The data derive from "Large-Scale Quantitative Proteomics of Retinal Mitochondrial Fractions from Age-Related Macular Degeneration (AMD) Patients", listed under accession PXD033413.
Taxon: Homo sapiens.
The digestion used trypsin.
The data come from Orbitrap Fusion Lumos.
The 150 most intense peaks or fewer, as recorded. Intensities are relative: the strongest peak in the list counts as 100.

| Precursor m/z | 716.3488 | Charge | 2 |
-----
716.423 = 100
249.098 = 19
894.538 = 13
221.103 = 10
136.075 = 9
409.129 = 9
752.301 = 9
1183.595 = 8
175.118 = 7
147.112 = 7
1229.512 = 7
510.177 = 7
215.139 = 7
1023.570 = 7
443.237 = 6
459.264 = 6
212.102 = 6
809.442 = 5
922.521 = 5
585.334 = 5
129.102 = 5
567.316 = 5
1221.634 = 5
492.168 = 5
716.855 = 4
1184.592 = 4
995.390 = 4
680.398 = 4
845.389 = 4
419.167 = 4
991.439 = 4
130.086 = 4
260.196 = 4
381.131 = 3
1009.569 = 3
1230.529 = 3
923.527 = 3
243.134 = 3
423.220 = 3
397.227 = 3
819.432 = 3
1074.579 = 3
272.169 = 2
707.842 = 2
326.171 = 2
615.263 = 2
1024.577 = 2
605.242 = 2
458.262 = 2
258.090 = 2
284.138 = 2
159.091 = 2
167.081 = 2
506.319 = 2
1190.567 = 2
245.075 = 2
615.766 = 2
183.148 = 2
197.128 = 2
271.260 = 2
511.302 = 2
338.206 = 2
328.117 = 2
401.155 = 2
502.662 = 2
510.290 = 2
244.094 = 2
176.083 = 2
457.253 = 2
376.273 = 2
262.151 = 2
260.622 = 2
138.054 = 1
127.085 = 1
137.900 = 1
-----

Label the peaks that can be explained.
147.11 y1, 260.20 y2, 510.29 y4, 567.32 y5, 680.40 y6, 809.44 y7, 922.52 y8, 1023.57 y9, 1183.60 y10, 249.10 b2, 409.13 b3, 510.18 b4, 752.30 b6, 129.10 y1-H2O, 130.09 y1-NH3, 492.17 b4-H2O, 605.24 b5-H2O, 221.10 a2, 381.13 a3, 707.84 p-NH3(2+), 197.13 internal TL-H2O, 215.14 internal TL, 243.13 internal LE, 136.08 Imm-Y, 923.53 y8 isotope, 1024.58 y9 isotope, 1184.59 y10 isotope

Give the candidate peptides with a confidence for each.
[-17.0265]-QHC[+57.0215]TLELGSYIK (99%)

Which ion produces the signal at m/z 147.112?
m/z 147.112, ion y1, the last residue (K), charge 1+.